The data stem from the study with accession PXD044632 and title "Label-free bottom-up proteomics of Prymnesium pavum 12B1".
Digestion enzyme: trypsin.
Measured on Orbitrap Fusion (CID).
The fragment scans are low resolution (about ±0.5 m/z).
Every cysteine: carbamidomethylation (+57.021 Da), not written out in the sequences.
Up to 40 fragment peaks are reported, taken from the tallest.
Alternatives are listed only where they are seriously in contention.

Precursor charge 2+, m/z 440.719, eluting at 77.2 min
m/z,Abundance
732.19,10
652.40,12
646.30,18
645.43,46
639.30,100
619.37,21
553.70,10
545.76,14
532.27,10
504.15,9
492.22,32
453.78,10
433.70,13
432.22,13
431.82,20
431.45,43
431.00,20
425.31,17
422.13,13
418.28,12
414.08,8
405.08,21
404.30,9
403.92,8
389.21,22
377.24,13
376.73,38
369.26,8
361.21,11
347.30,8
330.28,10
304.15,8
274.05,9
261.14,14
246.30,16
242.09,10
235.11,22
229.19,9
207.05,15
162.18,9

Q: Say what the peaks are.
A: y2 at 246.30; y3 at 377.24; y4 at 492.22; y5 at 639.30; y6 2+ at 376.73; b3 at 242.09; b4 at 389.21; b5 at 504.15; precursor-H2O 2+ at 431.45

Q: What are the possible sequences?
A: AGIFDMAR (confidence 99%)

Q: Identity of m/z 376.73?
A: mz=376.73; ion=y6 2+; description=the last 6 residues (IFDMAR), charge 2+